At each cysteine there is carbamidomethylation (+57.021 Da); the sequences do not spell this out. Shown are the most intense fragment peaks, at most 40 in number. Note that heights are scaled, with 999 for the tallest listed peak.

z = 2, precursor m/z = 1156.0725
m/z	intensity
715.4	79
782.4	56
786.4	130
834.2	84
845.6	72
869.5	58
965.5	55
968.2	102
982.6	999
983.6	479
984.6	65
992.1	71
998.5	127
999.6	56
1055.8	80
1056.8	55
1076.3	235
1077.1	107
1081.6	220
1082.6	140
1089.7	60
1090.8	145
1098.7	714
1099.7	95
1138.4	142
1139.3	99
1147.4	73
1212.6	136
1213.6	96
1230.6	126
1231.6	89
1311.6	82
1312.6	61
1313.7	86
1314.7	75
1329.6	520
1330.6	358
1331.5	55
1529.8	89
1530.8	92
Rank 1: SLELSDHSETMVPVAGQGRNAL
Conf.: near certain, 99%
Chemical formula: C96H159N29O35S
Precursor error: +1.3 ppm
Share of listed intensity explained: 67%
Protein match: Low-density lipoprotein receptor-related protein 2 (LRP2, P98164)
Position in protein: 2077-2098
Measured neutral mass: 2310.130 Da
Order not shown by the fragments: S1-D6, T10-M11, P13-V14, G16-A21
Interpreted peaks: y7 = 715.4, b7 = 782.4, y8 = 786.4, y16++ = 834.2, b8 = 869.5, y10-NH3 = 965.5, y10 = 982.6, y10 isotope = 983.6, b9 = 998.5, b9 isotope = 999.6, y11 = 1081.6, y11 isotope = 1082.6, b21++ = 1090.8, y12 or b11-H2O = 1212.6, b11 = 1230.6, b11 isotope = 1231.6, b12-H2O = 1311.6, b12-H2O isotope = 1312.6, y13 = 1313.7, y13 isotope = 1314.7, b12 = 1329.6, b12 isotope = 1330.6, y15 = 1529.8, y15 isotope = 1530.8

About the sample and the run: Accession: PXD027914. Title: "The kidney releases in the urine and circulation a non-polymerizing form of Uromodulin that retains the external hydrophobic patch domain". Sample: Homo sapiens. Digestion enzyme: chymotrypsin. Peptide fragmentation: CID. MS2 resolution: low (0.5 m/z tolerance).